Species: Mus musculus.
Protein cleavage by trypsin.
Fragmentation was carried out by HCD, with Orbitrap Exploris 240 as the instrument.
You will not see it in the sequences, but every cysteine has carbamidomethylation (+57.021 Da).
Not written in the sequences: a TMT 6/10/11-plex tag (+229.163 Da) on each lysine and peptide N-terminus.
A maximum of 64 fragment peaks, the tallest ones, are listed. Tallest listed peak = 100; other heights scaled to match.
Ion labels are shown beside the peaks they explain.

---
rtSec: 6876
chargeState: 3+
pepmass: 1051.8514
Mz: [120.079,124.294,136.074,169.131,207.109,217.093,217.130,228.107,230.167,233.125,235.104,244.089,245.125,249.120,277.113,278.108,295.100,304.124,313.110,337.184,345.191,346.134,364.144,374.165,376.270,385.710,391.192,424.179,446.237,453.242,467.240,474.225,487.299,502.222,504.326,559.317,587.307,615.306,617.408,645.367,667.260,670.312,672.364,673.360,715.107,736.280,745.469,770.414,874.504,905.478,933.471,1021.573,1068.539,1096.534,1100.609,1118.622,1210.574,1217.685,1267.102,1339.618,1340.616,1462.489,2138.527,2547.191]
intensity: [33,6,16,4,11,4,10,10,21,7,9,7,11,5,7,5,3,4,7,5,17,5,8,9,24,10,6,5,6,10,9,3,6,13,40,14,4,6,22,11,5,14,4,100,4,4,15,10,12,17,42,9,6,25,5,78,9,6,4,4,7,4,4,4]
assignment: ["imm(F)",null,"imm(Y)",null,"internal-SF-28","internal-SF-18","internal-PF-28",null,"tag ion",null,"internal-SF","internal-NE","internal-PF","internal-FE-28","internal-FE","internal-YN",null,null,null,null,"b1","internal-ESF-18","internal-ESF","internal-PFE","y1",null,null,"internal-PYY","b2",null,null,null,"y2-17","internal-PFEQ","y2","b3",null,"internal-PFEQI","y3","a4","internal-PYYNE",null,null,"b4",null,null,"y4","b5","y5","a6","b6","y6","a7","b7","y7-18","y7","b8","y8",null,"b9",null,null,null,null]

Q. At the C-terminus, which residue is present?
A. K (lysine).

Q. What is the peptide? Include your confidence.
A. N[Deamidated]TLNPYYNESFSFEVPFEQIQK
Reliability: 99%